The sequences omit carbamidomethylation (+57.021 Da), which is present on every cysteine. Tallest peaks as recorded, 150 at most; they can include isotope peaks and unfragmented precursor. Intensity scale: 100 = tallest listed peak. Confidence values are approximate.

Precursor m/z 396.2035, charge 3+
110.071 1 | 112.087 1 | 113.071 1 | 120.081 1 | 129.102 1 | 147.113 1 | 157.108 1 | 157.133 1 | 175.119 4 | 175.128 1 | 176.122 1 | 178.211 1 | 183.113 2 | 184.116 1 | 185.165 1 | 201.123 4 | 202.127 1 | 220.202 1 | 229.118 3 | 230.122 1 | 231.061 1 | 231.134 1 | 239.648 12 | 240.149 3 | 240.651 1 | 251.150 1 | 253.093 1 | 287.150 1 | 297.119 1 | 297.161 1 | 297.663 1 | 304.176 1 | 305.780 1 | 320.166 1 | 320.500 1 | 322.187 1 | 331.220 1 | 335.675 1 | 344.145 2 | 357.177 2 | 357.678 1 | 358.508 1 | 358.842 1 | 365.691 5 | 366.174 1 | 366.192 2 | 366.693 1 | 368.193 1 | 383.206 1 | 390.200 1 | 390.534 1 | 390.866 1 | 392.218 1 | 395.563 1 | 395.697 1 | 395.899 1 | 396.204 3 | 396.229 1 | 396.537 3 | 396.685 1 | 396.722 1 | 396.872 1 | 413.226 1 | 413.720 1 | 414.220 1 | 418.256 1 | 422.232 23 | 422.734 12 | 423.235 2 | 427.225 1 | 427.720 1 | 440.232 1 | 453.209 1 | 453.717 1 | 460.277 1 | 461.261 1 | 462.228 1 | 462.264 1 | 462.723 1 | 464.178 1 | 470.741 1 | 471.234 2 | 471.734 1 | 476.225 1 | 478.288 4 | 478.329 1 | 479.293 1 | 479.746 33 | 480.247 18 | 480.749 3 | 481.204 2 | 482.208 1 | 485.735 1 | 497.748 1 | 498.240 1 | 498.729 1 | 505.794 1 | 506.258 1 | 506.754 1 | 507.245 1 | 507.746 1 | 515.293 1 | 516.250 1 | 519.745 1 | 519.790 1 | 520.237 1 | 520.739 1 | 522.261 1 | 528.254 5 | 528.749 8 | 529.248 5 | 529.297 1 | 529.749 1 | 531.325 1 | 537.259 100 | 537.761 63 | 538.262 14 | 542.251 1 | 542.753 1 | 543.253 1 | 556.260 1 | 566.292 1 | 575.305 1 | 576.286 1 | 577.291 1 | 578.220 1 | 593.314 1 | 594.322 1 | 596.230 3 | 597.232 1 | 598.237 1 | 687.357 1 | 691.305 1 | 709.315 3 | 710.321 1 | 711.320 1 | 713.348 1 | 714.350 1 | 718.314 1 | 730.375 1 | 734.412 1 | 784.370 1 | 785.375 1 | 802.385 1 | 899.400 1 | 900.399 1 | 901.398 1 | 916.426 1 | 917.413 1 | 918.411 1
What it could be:
- IDDLHDFRR (99%)
Molecular formula: C51H79N17O16 | Calculated monoisotopic mass: 1185.5891 Da | Measured neutral mass: 1185.589 Da
Ions assigned:
* 537.259 = y8^2
* 537.761 = y8^2+i
* 479.746 = y7^2
* 422.232 = y6^2
* 480.247 = y7^2+i
* 538.262 = y8^2+2i
* 239.648 = y3^2
* 422.734 = y6^2+i
* 528.749 = y8-17^2
* 528.254 = y8-18^2
* 365.691 = y5^2
* 529.248 = y8-17^2+i
* 175.119 = y1
* 478.288 = y3
* 201.123 = a2
* 480.749 = y7^2+2i
* 240.149 = y3^2+i
* 396.204 = prec^3
* 229.118 = b2
* 396.537 = prec^3+i
* 709.315 = b6
* 471.234 = y7-17^2
* 423.235 = y6^2+2i
* 481.204 = int DDLH
* 357.177 = y5-17^2
* 366.192 = y5^2+i
* 344.145 = b3
* 593.314 = y4
* 253.093 = int HD
* 471.734 = y7-17^2+i
* 413.720 = y6-17^2
* 479.293 = y3+i
* 529.749 = y8-17^2+2i
* 110.071 = imm(H)
* 396.872 = prec^3+2i
* 710.321 = b6+i
* 470.741 = y7-18^2
* 297.161 = y4^2
* 414.220 = y6-17^2+i
* 390.200 = prec-18^3
* 358.508 = y8^3
* 357.678 = y5-17^2+i
* 366.174 = int DLH
* 112.087 = imm(R-17)
* 713.348 = y5-17
* 320.166 = y7^3
* 482.208 = int DDLH+i
* 413.226 = y6-18^2
* 251.150 = int LH
* 461.261 = y3-17
* 231.134 = y3-17^2
* 157.108 = y1-18
* 358.842 = y8^3+i
* 320.500 = y7^3+i
* 304.176 = int FR
* 202.127 = a2+i
* 730.375 = y5
* 366.693 = y5^2+2i
* 120.081 = imm(F)
* 594.322 = y4+i
* 691.305 = b6-18
* 176.122 = y1+i
* 230.122 = b2+i
* 575.305 = y4-18
* 711.320 = b6+2i
* 460.277 = y3-18
* 462.264 = y3-17+i
* 390.534 = prec-18^3+i
* 556.260 = int HDFR
* 714.350 = y5-17+i
* 331.220 = y2
* 297.663 = y4^2+i
* 240.651 = y3^2+2i
* 390.866 = prec-18^3+2i
* 231.061 = int DD

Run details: Sample details: run type: standard. Frag. method: HCD. Material: synthetic peptides.